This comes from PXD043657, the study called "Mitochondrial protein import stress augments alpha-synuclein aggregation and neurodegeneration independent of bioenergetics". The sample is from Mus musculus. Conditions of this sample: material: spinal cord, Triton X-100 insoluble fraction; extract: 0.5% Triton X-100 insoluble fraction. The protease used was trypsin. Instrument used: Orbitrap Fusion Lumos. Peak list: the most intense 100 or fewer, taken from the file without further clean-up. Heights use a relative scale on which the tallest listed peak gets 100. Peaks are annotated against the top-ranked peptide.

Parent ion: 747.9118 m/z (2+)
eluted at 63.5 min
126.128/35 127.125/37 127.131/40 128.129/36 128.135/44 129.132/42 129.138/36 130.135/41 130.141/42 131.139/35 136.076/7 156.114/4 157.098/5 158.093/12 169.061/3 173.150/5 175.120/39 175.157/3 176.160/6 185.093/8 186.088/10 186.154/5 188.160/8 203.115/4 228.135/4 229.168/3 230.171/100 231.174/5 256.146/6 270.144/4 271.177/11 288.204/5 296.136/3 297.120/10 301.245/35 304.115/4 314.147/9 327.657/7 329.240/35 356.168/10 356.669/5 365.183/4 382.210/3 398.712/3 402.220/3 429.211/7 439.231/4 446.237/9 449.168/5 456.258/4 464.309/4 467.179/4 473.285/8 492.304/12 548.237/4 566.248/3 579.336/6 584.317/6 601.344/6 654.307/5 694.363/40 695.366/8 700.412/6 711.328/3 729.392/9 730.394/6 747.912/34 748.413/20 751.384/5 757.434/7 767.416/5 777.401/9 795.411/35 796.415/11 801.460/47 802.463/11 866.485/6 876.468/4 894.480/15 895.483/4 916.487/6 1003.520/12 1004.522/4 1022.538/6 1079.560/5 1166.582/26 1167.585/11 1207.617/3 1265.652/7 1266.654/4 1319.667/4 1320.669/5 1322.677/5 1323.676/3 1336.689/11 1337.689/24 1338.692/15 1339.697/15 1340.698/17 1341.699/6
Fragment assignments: y1 +R (175.120), y2 +L (288.204), y4 +GQ (473.285), y5 +Q (601.344), y6 +V (700.412), y7 +T (801.460), y8 +D (916.487), y9 +S (1003.520), y10 +Y (1166.582), b1 +[TMT6plex]-V (329.240), b2 +Y (492.304), b3 +S (579.336), b4 +D (694.363), b5 +T (795.411), b6 +V (894.480), b7 +Q (1022.538), b8 +G (1079.560), b9 +Q (1207.617), y1-NH3 (158.093), y2-NH3 (271.177), y4-NH3 (456.258), y5-NH3 (584.317), b5-H2O (777.401), b6-H2O (876.468), a1 (301.245), a2 (464.309), a5 (767.416), a6 (866.485), prec++ (747.912), int QG (186.088), int VQ (228.135), int SDT (304.115), int QGQ (314.147), int YSDT (467.179), Y immonium (136.076), whole tag (230.171), reporter ion (126.128), reporter ion (127.125), reporter ion (127.131), reporter ion (128.129), reporter ion (128.135), reporter ion (129.132), reporter ion (129.138), reporter ion (130.135), reporter ion (130.141), reporter ion (131.139), whole tag isotope (231.174), b4 isotope (695.366), prec++ isotope (748.413), b5 isotope (796.415), y7 isotope (802.463), b6 isotope (895.483), y9 isotope (1004.522), y10 isotope (1167.585)
Proposed peptide: [TMT6plex]-VYSDTVQGQLR (confidence 99%)
Error: +3.3 ppm | Bond coverage: 10 of 10 | Source protein: Neurofascin (Nfasc, A0A087WPX3) | Location: 849-859 | Taxon: Mus musculus